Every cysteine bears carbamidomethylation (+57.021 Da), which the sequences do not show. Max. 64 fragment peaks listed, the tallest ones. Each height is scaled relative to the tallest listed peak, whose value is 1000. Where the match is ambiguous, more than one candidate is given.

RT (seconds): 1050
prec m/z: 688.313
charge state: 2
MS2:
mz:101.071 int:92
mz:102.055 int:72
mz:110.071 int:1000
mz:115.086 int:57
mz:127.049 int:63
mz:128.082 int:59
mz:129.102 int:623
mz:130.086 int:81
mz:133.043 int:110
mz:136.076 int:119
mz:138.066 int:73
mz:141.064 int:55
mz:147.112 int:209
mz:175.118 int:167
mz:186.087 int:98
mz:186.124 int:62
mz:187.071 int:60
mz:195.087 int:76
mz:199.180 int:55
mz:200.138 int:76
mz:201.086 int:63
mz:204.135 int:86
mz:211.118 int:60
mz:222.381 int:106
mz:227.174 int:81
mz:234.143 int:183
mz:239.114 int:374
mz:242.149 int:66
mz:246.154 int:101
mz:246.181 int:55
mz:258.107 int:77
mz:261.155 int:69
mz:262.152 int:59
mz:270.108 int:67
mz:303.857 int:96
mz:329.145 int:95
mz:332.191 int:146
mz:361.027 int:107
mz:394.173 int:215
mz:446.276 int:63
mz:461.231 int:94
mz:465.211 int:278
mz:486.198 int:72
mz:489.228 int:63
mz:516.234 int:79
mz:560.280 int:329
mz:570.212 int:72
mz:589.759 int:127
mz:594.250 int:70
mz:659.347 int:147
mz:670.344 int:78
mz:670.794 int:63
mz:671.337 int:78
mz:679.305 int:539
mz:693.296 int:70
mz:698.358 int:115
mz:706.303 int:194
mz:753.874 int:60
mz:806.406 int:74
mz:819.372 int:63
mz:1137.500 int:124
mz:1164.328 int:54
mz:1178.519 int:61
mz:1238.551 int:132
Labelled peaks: 102.055 immonium E; 110.071 immonium H; 129.102 y1-H2O+; 130.086 y1-NH3+; 133.043 immonium C(cam); 147.112 y1+; 201.086 internal-EA; 211.118 a2+; 234.143 y2+; 239.114 b2+; 394.173 y3+; 465.211 y4+; 570.212 b5+; 594.250 y5+; 679.305 prec-H2O++; 806.406 y7+; 1137.500 y10+; 1238.551 y11+
Possible sequences:
- HTDTDVLEACSK | confident, 99%
Matched intensity: 51%; Cleavages seen: 8 of 11; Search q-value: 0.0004; Residues the ladder does not order: D3-D5, V6-L7

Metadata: The sample originates from Homo sapiens. The study examines how S-acylation of TDP43 at Cys244 affects its interactions and condensation in ALS. TurboID proximity labelling in SH-SY5Y cells compared wild-type TDP43 with the S-acylation-deficient C244A mutant and a control vector, followed by streptavidin pull-down and proteomics. Sample conditions: strain: SH-SY5Y; material: cells; genotype: TurboID-TDP43 C244A mutant; extract: streptavidin pull-down. Proteins were cut into peptides with trypsin. Instrument and fragmentation method: Q Exactive, HCD.